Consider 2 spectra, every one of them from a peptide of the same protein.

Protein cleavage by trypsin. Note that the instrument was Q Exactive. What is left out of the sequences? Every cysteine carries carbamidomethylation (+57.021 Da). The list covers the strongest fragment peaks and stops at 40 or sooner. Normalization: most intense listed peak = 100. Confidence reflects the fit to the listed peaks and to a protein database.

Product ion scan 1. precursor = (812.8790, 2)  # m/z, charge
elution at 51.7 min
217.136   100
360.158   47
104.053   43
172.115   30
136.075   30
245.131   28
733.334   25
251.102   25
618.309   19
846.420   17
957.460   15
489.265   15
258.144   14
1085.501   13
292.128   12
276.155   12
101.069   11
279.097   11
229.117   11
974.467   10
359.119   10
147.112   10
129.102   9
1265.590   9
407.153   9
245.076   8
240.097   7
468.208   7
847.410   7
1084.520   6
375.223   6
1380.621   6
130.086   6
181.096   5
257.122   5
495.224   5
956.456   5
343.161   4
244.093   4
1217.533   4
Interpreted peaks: y1 +K = 147.112, y2 +E = 276.155, y3 +V = 375.223, y4 +N = 489.265, y5 +E = 618.309, y6 +D = 733.334, y7 +L = 846.420, y8 +Q = 974.467, y10 +YQ = 1265.590, y11 +D = 1380.621, b2 +ML = 245.131, b3 +D = 360.158, y1-H2O = 129.102, y1-NH3 = 130.086, y2-H2O = 258.144, y8-H2O = 956.456, y9-H2O = 1084.520, y9-NH3 = 1085.501, a2 = 217.136, LD internal = 229.117, EN internal = 244.093, DE internal = 245.076, DY-CO internal = 251.102, QQ internal = 257.122, DY internal = 279.097, YQ internal = 292.128, ENV internal = 343.161, DEN internal = 359.119, DYQ internal = 407.153, immonium M = 104.053, immonium Y = 136.075
Proposed peptide: MLDYQQLDENVEK (secure)

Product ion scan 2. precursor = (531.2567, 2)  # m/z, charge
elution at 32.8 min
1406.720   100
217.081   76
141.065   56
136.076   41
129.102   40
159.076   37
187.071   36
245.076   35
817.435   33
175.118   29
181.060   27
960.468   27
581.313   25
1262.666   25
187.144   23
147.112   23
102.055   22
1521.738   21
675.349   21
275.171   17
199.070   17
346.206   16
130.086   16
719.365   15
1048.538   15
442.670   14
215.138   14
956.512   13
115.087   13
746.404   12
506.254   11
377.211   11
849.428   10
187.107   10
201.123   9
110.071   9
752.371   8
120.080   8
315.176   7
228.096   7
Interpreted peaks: y1 +K = 147.112, y3 +GA = 275.171, y4 +A = 346.206, y8 = 746.404, y9 +A = 817.435, b2 +DE = 245.076, y1-H2O = 129.102, y1-NH3 = 130.086, y2-NH3 = 201.123, a2 = 217.081, immonium E = 102.055
Proposed peptide: DEADTALAGAK (secure)

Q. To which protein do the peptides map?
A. Tyrosine--tRNA ligase (tyrS, A0AA87NVM3, Treponema medium).

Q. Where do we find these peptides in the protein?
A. MLDYQQLDENVEK (105-117), DEADTALAGAK (319-329).

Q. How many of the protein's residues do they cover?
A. covered=24; length=424 residues; coverage=6%